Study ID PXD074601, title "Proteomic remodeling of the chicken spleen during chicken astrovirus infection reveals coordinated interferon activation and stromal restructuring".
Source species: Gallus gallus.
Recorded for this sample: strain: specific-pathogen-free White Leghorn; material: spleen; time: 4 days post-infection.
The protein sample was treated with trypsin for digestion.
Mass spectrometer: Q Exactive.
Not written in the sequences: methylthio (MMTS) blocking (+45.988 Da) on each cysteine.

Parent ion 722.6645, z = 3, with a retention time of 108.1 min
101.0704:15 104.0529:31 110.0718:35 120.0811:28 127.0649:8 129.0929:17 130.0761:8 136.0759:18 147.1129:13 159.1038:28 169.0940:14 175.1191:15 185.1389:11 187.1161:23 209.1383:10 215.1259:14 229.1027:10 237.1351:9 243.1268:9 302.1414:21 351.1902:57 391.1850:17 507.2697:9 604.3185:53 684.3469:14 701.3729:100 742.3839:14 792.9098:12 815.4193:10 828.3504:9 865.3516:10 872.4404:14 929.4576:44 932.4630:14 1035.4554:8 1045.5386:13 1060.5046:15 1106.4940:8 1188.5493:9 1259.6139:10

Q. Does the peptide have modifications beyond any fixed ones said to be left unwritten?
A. No, none.

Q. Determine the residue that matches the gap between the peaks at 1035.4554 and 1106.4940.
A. A residue mass of 71.0371, that of alanine (A), matches the observed gap of 71.0386.

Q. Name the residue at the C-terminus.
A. R = arginine.

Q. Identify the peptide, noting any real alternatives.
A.
- FGQGSAMEGLGAMGGNPPAFNR (99%)

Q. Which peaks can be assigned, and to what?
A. 101.0704 -> Q immonium | 104.0529 -> M immonium | 120.0811 -> F immonium | 175.1191 -> y1 | 351.1902 -> y6(2+) | 507.2697 -> y4 | 604.3185 -> y5 | 684.3469 -> y6-17 | 701.3729 -> y6 | 815.4193 -> y7 | 865.3516 -> b9 | 872.4404 -> y8 | 929.4576 -> y9 | 1035.4554 -> b11 | 1060.5046 -> y10 | 1106.4940 -> b12 | 1188.5493 -> y12

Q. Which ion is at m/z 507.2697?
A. Ion y4 is the peak at m/z 507.2697: the last 4 residues (AFNR), charge 1+.

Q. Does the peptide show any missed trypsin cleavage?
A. It has none.

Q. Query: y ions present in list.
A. y1, y4, y5, y6, y7, y8, y9, y10 and y12.

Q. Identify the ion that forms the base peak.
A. It is y6 at m/z 701.3729: the last 6 residues (PPAFNR), charge 1+.